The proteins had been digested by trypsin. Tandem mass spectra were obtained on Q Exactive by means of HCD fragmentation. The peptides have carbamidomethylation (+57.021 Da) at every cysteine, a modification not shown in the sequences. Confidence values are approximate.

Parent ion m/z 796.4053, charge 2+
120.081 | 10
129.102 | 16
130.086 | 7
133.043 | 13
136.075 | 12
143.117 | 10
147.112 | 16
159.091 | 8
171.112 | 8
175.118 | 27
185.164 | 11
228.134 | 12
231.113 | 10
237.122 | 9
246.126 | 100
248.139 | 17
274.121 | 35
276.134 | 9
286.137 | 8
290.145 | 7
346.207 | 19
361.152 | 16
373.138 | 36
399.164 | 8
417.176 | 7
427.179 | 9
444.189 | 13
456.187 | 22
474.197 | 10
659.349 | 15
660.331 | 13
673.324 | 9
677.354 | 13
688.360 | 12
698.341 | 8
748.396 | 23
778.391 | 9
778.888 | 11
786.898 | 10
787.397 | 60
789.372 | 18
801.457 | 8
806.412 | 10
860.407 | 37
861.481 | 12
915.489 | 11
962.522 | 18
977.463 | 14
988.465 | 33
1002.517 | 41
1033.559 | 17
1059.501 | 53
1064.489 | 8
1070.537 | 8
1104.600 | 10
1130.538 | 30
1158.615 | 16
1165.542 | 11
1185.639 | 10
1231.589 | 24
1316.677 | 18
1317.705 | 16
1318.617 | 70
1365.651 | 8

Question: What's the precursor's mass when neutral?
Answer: (m/z − 1.00728) × 2 = 1590.796 Da.

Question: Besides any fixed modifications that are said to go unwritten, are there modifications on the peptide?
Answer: No, nothing to report.

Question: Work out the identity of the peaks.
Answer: imm F = 120.081, y1-18 = 129.102, y1-17 = 130.086, y1 = 147.112, a2 = 248.139, b2 = 276.134, y3 = 346.207, b4-17 = 417.176, b5-17 = 474.197, y6 = 688.360, parent-18^2+ = 787.397, y8 = 915.489, y9 = 1002.517, y11 = 1158.615, y13 = 1316.677

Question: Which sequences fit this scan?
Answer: QFGTGVSNLNEVAQK
Confidence: firm, 99%
Other possibilities: nothing close